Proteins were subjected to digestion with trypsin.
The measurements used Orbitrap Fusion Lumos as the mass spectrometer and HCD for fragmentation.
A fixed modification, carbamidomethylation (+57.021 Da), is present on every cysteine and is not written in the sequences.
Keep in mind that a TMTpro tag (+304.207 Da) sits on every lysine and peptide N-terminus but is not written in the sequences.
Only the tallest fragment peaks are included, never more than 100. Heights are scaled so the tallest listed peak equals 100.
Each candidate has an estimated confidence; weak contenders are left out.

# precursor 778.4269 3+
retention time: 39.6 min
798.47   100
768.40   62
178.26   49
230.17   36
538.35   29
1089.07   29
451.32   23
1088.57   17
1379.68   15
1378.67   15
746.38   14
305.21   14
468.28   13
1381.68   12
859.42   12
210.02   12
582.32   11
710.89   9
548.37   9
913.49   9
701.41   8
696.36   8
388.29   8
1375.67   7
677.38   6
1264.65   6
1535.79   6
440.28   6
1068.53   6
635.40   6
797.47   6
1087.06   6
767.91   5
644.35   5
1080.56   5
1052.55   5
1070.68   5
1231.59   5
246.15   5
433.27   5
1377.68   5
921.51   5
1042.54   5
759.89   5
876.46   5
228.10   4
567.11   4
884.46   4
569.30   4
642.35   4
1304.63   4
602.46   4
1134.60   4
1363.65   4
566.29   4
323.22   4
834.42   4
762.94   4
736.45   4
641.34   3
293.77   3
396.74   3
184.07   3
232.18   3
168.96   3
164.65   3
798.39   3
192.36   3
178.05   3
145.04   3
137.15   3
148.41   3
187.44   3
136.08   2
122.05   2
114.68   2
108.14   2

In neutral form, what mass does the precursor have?
Using (m/z − 1.00728) × 3, the mass is 2332.259 Da.

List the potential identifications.
YNNYKEDPYSK
ID confidence: very high, 99%

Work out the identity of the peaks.
* 798.47 = y4
* 768.40 = b7++
* 538.35 = y2
* 451.32 = y1
* 305.21 = cleaved tag
* 468.28 = b1
* 859.42 = b4
* 582.32 = b2
* 710.89 = b6++
* 913.49 = y5
* 701.41 = y3
* 696.36 = b3
* 677.38 = int KED
* 1535.79 = b7
* 440.28 = a1
* 1042.54 = y6
* 759.89 = b7-NH3++
* 136.08 = immonium Y

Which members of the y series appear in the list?
y1, y2, y3, y4, y5 and y6.

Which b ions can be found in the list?
b1, b2, b3, b4, b6 and b7.

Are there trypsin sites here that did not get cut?
Yes, 1; the enzyme did not cut after K5.

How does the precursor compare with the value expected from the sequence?
Theory gives m/z 778.4246; the error is then +2.9 ppm.